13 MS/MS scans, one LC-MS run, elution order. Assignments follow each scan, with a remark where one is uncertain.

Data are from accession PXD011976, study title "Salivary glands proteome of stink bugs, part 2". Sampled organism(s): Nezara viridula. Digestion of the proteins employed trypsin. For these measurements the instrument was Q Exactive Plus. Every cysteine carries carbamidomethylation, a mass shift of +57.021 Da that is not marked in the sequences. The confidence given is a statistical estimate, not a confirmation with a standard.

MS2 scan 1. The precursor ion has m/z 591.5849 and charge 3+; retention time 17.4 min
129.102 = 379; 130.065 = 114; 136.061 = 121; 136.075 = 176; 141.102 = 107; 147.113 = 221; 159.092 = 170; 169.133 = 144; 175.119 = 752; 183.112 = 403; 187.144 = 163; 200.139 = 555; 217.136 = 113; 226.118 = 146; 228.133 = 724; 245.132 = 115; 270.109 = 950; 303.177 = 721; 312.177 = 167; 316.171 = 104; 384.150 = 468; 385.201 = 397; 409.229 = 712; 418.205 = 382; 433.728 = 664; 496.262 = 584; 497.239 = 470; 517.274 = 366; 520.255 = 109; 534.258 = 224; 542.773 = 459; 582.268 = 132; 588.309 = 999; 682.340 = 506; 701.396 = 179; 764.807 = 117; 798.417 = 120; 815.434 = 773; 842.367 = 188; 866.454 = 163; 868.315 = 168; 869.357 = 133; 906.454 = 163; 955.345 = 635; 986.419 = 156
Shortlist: unidentified

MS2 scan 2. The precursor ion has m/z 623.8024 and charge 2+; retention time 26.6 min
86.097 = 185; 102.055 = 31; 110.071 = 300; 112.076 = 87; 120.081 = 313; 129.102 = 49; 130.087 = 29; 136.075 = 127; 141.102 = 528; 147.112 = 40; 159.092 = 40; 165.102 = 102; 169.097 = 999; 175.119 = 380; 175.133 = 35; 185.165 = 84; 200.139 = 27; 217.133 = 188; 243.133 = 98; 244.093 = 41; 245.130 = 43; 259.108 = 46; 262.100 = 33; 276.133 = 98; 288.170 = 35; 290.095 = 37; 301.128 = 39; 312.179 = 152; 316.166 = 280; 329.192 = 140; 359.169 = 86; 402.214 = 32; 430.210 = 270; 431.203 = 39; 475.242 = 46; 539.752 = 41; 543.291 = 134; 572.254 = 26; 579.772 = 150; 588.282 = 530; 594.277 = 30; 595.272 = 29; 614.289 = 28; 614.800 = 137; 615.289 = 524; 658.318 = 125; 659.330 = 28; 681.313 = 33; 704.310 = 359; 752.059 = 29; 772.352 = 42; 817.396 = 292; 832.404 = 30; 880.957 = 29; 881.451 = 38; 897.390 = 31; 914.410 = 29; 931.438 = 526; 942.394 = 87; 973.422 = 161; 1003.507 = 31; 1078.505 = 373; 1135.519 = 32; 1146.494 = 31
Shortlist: none found

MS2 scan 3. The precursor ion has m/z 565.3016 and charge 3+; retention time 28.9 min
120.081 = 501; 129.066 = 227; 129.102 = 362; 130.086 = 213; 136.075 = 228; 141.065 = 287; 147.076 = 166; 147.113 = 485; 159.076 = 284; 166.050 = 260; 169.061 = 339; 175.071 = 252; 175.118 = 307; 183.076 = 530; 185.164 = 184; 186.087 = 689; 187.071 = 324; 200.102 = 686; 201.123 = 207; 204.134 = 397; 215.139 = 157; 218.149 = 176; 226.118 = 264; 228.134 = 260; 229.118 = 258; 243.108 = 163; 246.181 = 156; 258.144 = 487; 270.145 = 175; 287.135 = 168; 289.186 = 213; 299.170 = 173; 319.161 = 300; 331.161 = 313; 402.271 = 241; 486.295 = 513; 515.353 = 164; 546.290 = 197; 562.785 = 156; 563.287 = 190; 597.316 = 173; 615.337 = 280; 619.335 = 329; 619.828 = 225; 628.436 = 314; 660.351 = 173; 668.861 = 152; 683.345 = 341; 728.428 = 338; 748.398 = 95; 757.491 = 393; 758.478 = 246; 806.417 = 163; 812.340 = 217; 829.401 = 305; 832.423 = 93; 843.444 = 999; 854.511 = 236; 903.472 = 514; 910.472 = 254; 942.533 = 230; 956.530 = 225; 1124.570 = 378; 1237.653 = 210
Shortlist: no confident match

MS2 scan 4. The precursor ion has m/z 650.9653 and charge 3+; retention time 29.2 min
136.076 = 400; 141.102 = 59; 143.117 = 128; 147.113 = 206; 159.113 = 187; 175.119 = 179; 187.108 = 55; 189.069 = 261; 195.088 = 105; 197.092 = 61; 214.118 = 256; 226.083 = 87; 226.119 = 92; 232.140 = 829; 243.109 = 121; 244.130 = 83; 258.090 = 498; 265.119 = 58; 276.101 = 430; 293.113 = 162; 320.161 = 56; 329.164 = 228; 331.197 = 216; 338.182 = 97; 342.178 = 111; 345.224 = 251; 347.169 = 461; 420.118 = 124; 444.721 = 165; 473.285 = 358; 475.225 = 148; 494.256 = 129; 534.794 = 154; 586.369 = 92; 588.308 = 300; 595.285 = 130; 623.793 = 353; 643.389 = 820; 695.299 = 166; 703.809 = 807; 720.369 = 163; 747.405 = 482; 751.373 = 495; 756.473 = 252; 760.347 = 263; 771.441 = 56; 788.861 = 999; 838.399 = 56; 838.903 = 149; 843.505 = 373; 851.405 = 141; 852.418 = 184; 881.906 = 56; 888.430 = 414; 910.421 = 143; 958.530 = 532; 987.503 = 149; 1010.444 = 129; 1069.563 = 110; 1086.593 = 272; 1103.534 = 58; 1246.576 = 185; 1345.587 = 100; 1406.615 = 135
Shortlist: not identified
Part of the spectrum fits: VNQDSLGIQGLR (2+), giving y1 175.119, b2 214.118, b3 342.178, y3 345.224, y4 473.285, y5 586.369, y6 643.389, y7 756.473, y8 843.505, y9 958.530, y10 1086.593

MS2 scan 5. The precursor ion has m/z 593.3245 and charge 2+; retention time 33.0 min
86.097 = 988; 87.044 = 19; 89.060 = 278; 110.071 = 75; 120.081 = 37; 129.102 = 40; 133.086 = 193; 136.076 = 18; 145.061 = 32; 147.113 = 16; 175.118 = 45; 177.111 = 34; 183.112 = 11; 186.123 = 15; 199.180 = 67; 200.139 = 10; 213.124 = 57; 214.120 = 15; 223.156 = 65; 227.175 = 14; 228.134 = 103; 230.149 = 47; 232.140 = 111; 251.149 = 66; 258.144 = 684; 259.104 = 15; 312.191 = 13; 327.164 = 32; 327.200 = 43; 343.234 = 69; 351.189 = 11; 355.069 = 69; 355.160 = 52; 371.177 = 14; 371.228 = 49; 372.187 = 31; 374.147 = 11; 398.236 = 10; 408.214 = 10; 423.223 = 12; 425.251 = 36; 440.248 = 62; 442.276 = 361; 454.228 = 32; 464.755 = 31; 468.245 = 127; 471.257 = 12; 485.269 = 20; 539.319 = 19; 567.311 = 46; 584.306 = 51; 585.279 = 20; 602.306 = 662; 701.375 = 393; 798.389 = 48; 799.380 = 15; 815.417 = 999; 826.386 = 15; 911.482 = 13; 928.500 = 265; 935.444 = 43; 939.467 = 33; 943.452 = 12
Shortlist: none found

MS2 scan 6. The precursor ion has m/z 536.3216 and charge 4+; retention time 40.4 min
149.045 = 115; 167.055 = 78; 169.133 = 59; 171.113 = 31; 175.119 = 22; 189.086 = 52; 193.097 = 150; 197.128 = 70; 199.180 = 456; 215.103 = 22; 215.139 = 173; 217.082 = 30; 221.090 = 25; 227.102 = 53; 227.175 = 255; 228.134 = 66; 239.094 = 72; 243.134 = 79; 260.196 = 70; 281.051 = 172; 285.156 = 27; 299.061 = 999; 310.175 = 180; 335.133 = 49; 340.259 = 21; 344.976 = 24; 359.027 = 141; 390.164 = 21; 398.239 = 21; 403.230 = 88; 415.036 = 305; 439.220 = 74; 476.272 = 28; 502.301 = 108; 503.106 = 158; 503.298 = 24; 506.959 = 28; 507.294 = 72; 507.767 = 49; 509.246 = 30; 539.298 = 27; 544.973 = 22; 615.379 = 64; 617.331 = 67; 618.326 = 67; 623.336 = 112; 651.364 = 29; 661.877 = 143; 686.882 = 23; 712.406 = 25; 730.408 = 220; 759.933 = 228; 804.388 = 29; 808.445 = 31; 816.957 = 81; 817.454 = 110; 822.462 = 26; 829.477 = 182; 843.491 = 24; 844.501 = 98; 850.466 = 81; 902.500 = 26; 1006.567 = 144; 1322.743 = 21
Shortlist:
  LILGINPVTSKPDHLLNVAK | fairly high, 85%
Theoretical neutral mass: 2141.2572 Da
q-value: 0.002
From protein: Nuclear pore complex protein Nup205 (NEZAVI_LOCUS5634, A0A9P0EHB6)
Annotated peaks:
- y9, 1006.567
- y12, 1322.743
- y12²⁺, 661.877
- y14²⁺, 759.933
- y14³⁺, 506.959
- y15²⁺, 816.957
- y15³⁺, 544.973
- b2, 227.175
- b3, 340.259
- y15-NH3²⁺, 808.445
- a2, 199.180
- internal GIN, 285.156
- internal LGIN, 398.239
- y15²⁺ M+1, 817.454
Likely co-fragmented peptide: EIVDLVLDR (2+), giving y1 175.119, b2 243.134, y3 403.230, y4 502.301, y5 615.379, y6 730.408, y7 829.477

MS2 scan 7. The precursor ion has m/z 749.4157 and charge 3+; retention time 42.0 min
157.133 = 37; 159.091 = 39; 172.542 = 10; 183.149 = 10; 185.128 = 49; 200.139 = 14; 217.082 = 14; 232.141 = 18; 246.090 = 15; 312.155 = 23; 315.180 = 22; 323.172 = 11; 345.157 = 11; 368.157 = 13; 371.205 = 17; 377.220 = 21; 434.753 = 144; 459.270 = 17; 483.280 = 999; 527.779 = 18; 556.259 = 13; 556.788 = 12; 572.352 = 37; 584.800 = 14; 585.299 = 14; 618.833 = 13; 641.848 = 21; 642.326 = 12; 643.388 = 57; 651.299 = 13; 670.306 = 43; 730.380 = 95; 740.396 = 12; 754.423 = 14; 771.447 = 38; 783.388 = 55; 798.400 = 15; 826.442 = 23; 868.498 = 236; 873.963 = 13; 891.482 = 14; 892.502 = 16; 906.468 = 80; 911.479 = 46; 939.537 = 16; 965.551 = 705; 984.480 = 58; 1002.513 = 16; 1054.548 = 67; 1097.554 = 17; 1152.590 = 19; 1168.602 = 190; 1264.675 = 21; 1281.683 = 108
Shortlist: unidentified

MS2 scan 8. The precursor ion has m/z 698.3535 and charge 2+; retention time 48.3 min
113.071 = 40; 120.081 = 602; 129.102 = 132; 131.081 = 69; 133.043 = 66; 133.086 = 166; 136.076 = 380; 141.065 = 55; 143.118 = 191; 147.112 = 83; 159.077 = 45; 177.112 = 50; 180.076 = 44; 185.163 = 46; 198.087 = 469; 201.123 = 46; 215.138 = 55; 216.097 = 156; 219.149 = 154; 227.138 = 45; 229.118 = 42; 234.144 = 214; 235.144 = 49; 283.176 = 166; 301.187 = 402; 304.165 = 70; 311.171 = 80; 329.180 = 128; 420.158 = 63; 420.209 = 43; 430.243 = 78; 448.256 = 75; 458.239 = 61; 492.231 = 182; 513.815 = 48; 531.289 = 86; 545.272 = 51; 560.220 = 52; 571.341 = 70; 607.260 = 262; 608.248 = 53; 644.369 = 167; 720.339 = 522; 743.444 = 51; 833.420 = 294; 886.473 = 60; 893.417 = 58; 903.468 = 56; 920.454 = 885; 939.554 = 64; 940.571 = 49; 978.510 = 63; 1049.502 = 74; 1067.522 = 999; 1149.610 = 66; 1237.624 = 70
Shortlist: unidentified

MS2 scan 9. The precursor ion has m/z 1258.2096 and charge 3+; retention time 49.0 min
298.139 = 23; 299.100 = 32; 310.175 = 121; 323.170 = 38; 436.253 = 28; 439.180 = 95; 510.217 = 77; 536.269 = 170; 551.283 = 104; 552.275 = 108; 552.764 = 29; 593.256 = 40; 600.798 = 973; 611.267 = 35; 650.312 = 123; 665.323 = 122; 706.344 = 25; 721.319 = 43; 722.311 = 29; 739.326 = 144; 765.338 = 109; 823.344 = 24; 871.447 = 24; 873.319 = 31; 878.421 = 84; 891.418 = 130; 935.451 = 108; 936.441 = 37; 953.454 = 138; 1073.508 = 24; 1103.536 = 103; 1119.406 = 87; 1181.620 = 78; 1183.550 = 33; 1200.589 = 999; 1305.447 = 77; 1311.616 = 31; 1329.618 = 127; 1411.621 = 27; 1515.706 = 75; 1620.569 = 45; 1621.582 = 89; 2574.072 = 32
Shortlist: no confident match

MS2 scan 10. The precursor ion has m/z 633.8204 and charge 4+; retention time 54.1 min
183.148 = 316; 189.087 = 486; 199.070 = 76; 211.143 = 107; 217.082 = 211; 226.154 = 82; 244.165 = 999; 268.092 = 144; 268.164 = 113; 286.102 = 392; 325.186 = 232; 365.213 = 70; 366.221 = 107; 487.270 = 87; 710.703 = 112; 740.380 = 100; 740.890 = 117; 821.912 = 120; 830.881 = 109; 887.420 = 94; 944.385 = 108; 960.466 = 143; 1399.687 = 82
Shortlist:
  DTSVPLNYYTVFHHMQEIIPK | fairly high, 90%
Theoretical neutral mass: 2531.2519 Da
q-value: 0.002
From protein: 2-hydroxyacyl-CoA lyase (NEZAVI_LOCUS13756, A0A9P0HPS9)
Annotated peaks:
- y2, 244.165
- y12²⁺, 740.380
- y13²⁺, 821.912
- y15²⁺, 960.466
- y17³⁺, 710.703
- b2, 217.082
- y2-H2O, 226.154
- b2-H2O, 199.070
- b3-H2O, 286.102
- a2, 189.087
- internal PL-CO, 183.148
- internal PL, 211.143
- internal PLN, 325.186

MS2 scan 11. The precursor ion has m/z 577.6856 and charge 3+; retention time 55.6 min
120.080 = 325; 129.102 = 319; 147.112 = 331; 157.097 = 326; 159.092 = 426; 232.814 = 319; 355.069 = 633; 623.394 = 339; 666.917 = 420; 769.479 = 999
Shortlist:
  SPTLSLLIHPLLGELK | fairly high, 90%
Theoretical neutral mass: 1730.0342 Da
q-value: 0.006
From protein: non-specific serine/threonine protein kinase (NEZAVI_LOCUS2759, A0A9P0H308)
Annotated peaks:
- y1, 147.112
- y7, 769.479
- y11²⁺, 623.394
- y12²⁺, 666.917
- y1-H2O, 129.102
- a2, 157.097

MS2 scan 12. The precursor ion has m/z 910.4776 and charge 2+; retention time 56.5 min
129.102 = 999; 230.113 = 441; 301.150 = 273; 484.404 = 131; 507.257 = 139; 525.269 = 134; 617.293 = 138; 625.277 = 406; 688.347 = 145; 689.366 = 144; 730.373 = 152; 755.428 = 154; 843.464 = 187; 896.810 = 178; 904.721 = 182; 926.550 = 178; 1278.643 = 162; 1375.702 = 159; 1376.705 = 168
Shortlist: no reliable match

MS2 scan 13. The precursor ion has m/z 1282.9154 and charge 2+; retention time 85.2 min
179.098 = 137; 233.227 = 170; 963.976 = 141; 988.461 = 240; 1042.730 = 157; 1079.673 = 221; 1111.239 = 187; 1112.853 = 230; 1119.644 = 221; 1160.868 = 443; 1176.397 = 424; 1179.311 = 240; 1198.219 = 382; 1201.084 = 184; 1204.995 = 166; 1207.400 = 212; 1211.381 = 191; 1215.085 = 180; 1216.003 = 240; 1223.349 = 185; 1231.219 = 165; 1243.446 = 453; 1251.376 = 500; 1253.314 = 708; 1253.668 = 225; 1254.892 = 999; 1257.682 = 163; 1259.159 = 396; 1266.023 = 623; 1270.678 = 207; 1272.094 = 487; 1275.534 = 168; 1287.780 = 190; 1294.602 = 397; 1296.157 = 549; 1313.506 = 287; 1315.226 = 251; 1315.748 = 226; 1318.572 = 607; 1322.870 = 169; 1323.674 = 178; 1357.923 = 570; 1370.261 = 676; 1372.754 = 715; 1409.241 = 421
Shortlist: no confident match